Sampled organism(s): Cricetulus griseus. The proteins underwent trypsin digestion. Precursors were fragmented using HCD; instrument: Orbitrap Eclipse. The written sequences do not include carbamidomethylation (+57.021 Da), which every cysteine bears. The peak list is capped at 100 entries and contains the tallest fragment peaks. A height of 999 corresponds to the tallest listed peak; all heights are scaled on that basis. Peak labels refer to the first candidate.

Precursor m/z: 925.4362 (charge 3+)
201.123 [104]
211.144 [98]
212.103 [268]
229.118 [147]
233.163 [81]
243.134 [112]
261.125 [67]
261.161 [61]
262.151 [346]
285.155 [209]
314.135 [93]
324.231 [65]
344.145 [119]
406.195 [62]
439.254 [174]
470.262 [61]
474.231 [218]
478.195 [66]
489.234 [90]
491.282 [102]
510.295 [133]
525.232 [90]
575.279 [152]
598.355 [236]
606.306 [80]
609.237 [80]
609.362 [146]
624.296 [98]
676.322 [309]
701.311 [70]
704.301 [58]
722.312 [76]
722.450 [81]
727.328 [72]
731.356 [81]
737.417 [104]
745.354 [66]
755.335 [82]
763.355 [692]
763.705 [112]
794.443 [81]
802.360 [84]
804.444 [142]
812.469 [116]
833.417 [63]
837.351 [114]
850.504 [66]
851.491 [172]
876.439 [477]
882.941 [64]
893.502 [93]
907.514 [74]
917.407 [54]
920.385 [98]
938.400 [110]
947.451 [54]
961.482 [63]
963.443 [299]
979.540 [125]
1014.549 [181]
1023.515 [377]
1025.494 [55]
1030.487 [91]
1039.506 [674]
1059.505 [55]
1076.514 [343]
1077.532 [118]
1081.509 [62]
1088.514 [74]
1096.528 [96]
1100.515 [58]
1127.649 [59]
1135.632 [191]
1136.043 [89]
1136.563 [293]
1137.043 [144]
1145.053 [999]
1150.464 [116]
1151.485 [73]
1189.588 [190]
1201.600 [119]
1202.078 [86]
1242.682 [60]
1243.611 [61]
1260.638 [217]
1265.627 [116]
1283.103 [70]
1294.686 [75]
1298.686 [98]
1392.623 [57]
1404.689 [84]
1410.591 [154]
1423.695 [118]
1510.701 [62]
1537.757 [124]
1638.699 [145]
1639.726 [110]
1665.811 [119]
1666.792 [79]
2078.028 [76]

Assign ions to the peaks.
262.151: y2+, 474.231: y4+, 575.279: y5+, 676.322: y6+, 763.355: y7+, 876.439: y8+, 1023.515: y9+, 1265.627: y11+, 478.195: b5+, 609.237: b6+, 722.312: b7+, 837.351: b8+, 938.400: b9+, 1150.464: b11+, 1410.591: b13+, 1638.699: b15+, 745.354: y7-H2O+, 704.301: b7-H2O+, 920.385: b9-H2O+, 314.135: int(DTP), 489.234: int(PYVE), 701.311: int(PDPYVE)

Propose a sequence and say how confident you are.
GTFGDMLDTPDPYVELFISTTPDSR (confidence 90%)
Probably mixed in: GVQPLLDAVLEYLPNPSEVQNYAILNQDDSKEK, 4+, precursor 925.72. Ions: 285.155: b3+, 491.282: y4+, 606.306: y5+, 794.443: b8+, 963.443: y8+, 1076.514: y9+, 1135.632: b11+, 1260.638: y11+, 1537.757: y13+, 1665.811: y14+